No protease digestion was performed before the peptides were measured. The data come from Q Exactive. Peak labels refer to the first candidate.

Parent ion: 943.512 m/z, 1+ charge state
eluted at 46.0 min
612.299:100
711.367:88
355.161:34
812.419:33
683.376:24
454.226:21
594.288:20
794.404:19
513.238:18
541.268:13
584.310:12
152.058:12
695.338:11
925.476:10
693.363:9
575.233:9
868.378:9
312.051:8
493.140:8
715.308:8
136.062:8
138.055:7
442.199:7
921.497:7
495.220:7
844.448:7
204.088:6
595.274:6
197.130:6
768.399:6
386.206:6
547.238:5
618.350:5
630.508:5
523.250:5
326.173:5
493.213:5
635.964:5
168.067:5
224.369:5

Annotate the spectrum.
618.350 is y6, 844.448 is y8, 197.130 is b2, 326.173 is b3, 454.226 is b4, 541.268 is b5, 612.299 is b6, 711.367 is b7, 812.419 is b8, 523.250 is b5-H2O, 594.288 is b6-H2O, 595.274 is b6-NH3, 693.363 is b7-H2O, 794.404 is b8-H2O, 584.310 is a6, 683.376 is a7, 355.161 is internal-PEQ, 386.206 is internal-QSAV, 442.199 is internal-PEQS

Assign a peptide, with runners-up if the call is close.
VPEQSAVTL
P(correct): 99%
Lower-ranked matches: none

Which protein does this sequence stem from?
Stomatin-like protein 2, mitochondrial (STOML2, Q9UJZ1), residues 86 to 94.